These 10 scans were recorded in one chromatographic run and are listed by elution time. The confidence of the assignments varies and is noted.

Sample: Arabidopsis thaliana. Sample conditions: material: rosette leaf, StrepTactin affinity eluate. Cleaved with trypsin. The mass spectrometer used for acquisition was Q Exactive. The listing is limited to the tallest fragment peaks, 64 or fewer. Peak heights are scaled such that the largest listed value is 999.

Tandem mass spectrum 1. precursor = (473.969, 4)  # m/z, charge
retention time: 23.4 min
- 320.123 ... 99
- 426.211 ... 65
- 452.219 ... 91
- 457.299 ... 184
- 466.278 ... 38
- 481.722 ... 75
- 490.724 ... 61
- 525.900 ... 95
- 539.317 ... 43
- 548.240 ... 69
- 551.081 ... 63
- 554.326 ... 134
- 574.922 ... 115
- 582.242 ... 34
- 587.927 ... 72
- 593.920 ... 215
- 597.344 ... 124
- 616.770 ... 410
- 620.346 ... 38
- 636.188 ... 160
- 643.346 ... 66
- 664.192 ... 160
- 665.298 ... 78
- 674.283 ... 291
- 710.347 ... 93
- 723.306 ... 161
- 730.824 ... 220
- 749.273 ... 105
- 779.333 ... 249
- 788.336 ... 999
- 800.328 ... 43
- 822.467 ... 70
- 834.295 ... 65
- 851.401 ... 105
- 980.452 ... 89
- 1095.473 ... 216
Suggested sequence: IGFDLDHDEKD[Dehydrated]SSYNR
How sure: favoured, 65%
Other possibilities: IGFDLDHDEKDS[Dehydrated]SYNR [outside chance, 10%]; IGFDLDHDEKDSS[Dehydrated]YNR [outside chance, 10%]
Fragment ions, assuming the first: 320.123 = internal GFD, 426.211 = y7^2, 452.219 = y3, 481.722 = y8-H2O^2, 490.724 = y8^2, 525.900 = y13^3, 548.240 = y9^2, 574.922 = y14^3, 593.920 = y15^3, 616.770 = y10^2, 674.283 = y11^2, 723.306 = y6, 730.824 = y12^2, 779.333 = y13-H2O^2, 788.336 = y13^2, 851.401 = y7, 980.452 = y8, 1095.473 = y9

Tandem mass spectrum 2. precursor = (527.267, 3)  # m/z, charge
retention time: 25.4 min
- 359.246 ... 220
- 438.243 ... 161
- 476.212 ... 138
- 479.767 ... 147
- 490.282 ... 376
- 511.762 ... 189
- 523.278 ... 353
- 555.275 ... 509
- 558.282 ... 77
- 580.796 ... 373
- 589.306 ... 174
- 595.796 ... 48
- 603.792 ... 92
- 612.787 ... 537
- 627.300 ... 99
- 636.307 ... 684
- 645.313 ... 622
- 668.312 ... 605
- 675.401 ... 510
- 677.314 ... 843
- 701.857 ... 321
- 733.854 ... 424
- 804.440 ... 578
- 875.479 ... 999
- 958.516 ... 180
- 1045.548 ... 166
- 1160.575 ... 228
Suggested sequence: LLEDSM[Oxidation]AEK[Carbamidomethyl]MLAR
How sure: favoured, 75%
Fragment ions: 359.246 = y3, 438.243 = y7^2, 490.282 = y4, 511.762 = y8^2, 523.278 = y9-CH4SO^2, 555.275 = y9^2, 558.282 = b5, 603.792 = y10-H2O^2, 612.787 = y10^2, 645.313 = y11-CH4SO^2, 668.312 = y11-H2O^2, 675.401 = y5, 677.314 = y11^2, 701.857 = y12-CH4SO^2, 733.854 = y12^2, 804.440 = y6, 875.479 = y7, 958.516 = y8-CH4SO, 1045.548 = y9-CH4SO, 1160.575 = y10-CH4SO

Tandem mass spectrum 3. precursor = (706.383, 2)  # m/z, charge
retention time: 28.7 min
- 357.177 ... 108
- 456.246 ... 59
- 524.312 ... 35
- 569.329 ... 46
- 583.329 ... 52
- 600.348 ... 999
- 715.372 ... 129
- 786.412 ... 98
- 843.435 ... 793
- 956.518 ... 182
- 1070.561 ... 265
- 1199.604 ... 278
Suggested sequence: VLENLGADPSNIR[Methyl]
How sure: favoured, 80%
Fragment ions: 357.177 = internal LEN, 456.246 = b4, 569.329 = b5, 600.348 = y5, 715.372 = y6, 786.412 = y7, 843.435 = y8, 956.518 = y9, 1070.561 = y10, 1199.604 = y11

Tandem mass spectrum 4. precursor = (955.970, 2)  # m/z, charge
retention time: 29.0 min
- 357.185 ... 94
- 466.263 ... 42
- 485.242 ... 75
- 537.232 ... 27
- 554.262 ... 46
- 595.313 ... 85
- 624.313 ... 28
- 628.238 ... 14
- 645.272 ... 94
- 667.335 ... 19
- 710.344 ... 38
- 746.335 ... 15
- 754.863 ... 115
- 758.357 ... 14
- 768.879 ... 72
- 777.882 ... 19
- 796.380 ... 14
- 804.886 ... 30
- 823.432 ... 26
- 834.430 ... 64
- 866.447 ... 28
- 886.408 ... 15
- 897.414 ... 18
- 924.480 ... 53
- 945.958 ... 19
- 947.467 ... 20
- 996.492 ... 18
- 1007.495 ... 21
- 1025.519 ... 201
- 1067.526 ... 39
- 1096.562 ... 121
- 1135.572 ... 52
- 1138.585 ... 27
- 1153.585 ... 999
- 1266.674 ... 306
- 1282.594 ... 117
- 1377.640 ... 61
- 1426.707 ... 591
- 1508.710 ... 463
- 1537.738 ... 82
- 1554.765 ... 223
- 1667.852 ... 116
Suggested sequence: [Carbamidomethyl]-GELQC[Carbamidomethyl]IGATTLDEYRK
How sure: outside chance, 25%
Other possibilities: [Carbamidomethyl]-GELQC[Carbamidomethyl]IGATTIDEYRK [outside chance, 25%]; GE[Carbamidomethyl]LQC[Carbamidomethyl]IGATTLDEYRK [outside chance, 20%]
Fragment ions, assuming the first: 485.242 = b4, 595.313 = y4, 628.238 = b5-NH3, 645.272 = b5, 710.344 = y5, 758.357 = b6, 768.879 = y13-H2O^2, 777.882 = y13^2, 823.432 = y6, 834.430 = y14^2, 886.408 = b8, 924.480 = y7, 947.467 = precursor-NH3^2, 1025.519 = y8, 1096.562 = y9, 1135.572 = y10-H2O, 1153.585 = y10, 1266.674 = y11, 1426.707 = y12, 1537.738 = y13-NH3, 1554.765 = y13, 1667.852 = y14

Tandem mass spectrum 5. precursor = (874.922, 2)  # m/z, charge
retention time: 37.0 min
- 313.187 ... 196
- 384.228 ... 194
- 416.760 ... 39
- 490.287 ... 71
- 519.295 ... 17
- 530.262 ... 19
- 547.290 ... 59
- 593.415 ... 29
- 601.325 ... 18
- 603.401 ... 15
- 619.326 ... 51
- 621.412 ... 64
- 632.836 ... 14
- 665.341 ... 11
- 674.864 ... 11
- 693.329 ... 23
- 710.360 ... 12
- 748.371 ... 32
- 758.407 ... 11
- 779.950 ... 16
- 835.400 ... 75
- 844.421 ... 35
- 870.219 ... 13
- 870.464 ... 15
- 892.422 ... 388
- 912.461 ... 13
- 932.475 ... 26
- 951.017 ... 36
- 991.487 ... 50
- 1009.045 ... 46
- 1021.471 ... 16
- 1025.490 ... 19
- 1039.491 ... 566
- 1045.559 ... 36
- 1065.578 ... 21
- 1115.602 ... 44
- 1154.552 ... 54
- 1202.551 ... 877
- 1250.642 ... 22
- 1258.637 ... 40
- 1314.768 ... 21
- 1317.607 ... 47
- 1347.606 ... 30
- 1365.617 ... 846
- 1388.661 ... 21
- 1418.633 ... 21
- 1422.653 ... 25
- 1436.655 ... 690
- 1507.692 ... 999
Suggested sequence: [Carbamidomethyl]-ALAAYYFGSEEAMIR
How sure: uncertain, 60%
Fragment ions: 313.187 = b3, 384.228 = b4, 490.287 = y4, 519.295 = a5, 547.290 = b5, 619.326 = y5, 748.371 = y6, 835.400 = y7, 892.422 = y8, 1021.471 = y9-H2O, 1039.491 = y9, 1202.551 = y10, 1347.606 = y11-H2O, 1365.617 = y11, 1418.633 = y12-H2O, 1436.655 = y12, 1507.692 = y13

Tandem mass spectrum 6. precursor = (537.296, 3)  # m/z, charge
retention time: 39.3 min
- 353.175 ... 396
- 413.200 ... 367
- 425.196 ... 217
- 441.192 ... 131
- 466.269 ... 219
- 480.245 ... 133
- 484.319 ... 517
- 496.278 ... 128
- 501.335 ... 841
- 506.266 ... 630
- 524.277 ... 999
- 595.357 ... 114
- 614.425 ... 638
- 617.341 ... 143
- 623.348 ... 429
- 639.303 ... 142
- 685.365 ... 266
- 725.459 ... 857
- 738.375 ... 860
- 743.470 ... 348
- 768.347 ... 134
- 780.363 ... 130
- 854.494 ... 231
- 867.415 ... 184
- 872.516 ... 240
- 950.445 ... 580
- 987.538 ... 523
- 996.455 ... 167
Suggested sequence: VPEPTVDET[Formyl]IQILK
How sure: uncertain, 40%
Fragment ions: 484.319 = y4-NH3, 496.278 = a5, 501.335 = y4, 506.266 = b5-H2O, 524.277 = b5, 614.425 = y5, 623.348 = b6, 639.303 = internal PEPTVD, 725.459 = y6-H2O, 738.375 = b7, 743.470 = y6, 854.494 = y7-H2O, 867.415 = b8, 872.516 = y7, 987.538 = y8, 996.455 = b9

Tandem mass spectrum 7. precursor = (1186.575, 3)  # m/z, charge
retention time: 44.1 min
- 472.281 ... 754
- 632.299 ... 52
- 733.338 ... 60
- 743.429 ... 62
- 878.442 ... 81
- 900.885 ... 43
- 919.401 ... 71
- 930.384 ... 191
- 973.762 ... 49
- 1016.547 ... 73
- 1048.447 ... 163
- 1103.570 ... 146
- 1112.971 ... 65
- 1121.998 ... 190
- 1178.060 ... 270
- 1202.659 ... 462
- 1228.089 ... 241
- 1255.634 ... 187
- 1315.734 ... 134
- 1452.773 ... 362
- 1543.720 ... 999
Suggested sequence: SKAESETGEEGPMVTESDIQHIVSSWTGIPVEK
How sure: probable, 90%
Fragment ions: 472.281 = y4, 632.299 = b6, 733.338 = b7, 743.429 = y7, 919.401 = b9, 1016.547 = y9, 1048.447 = b10, 1103.570 = y10, 1112.971 = b21-H2O^2, 1121.998 = b21^2, 1202.659 = y11, 1228.089 = b23^2, 1255.634 = y23^2, 1315.734 = y12, 1452.773 = y13, 1543.720 = b29^2

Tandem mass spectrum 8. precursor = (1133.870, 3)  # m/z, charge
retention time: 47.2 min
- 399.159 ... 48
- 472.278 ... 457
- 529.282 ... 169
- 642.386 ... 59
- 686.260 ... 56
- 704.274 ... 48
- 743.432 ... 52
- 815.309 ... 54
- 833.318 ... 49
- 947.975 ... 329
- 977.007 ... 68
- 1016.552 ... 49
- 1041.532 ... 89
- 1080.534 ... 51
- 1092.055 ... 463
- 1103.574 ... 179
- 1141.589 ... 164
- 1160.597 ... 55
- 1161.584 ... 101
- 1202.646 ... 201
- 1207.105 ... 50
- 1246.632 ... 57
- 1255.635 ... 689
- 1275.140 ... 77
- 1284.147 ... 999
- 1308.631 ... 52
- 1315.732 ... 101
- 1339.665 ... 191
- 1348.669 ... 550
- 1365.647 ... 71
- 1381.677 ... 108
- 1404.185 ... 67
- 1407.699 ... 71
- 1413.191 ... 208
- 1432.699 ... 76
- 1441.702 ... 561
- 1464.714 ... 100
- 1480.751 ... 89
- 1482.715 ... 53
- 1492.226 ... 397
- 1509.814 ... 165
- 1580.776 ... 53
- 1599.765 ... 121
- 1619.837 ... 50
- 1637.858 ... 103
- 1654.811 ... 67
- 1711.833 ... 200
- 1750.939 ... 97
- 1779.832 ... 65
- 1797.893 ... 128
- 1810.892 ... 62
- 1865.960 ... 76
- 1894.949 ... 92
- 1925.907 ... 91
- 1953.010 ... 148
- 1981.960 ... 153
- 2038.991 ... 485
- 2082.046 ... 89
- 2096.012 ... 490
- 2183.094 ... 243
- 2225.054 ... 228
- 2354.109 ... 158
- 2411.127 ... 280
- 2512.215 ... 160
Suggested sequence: AESETGEEGPMVTESDIQH[Carbamidomethyl]IVSSWTGIPVEK
How sure: probable, 90%
Fragment ions: 472.278 = y4, 642.386 = y6, 686.260 = b7-H2O, 704.274 = b7, 743.432 = y7, 815.309 = b8-H2O, 833.318 = b8, 977.007 = y17^2, 1016.552 = y9, 1041.532 = y18^2, 1092.055 = y19^2, 1103.574 = y10, 1141.589 = y20^2, 1202.646 = y11, 1207.105 = y21^2, 1246.632 = y22-H2O^2, 1255.635 = y22^2, 1275.140 = y23-H2O^2, 1284.147 = y23^2, 1315.732 = y12, 1339.665 = y24-H2O^2, 1348.669 = y24^2, 1404.185 = y25-H2O^2, 1413.191 = y25^2, 1432.699 = y26-H2O^2, 1441.702 = y26^2, 1492.226 = y27^2, 1509.814 = y13, 1637.858 = y14, 1750.939 = y15, 1953.010 = y17, 2082.046 = y18, 2183.094 = y19

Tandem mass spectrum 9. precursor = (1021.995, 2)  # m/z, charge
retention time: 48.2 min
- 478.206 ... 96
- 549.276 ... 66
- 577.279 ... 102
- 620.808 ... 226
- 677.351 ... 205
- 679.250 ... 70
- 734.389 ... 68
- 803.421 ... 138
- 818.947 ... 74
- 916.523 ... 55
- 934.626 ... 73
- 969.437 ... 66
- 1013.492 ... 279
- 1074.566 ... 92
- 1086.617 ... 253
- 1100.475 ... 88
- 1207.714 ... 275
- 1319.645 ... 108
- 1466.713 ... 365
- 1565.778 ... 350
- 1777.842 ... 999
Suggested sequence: [Carbamidomethyl]-AHPDVFNMMLQILEDGR
How sure: outside chance, 25%
Other possibilities: AH[Carbamidomethyl]PDVFNMMLQILEDGR [outside chance, 15%]
Fragment ions, assuming the first: 478.206 = b4, 549.276 = a5, 577.279 = b5, 969.437 = b8, 1013.492 = precursor-NH3^2, 1074.566 = y9, 1100.475 = b9, 1319.645 = y11, 1466.713 = y12, 1565.778 = y13, 1777.842 = y15

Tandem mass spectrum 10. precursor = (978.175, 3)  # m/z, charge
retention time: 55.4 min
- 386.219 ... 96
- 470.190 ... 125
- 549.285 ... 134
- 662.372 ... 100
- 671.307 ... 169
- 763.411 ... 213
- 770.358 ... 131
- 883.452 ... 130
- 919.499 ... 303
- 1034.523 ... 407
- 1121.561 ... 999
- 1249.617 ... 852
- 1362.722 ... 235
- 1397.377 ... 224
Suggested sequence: DLEQNAVLNELIFALQSN[Deamidated]GVTLYGGPR
How sure: probable, 90%
Fragment ions: 386.219 = y4, 549.285 = y5, 662.372 = y6, 671.307 = b6, 763.411 = y7, 770.358 = b7, 883.452 = b8, 919.499 = y9, 1034.523 = y10, 1121.561 = y11, 1249.617 = y12, 1362.722 = y13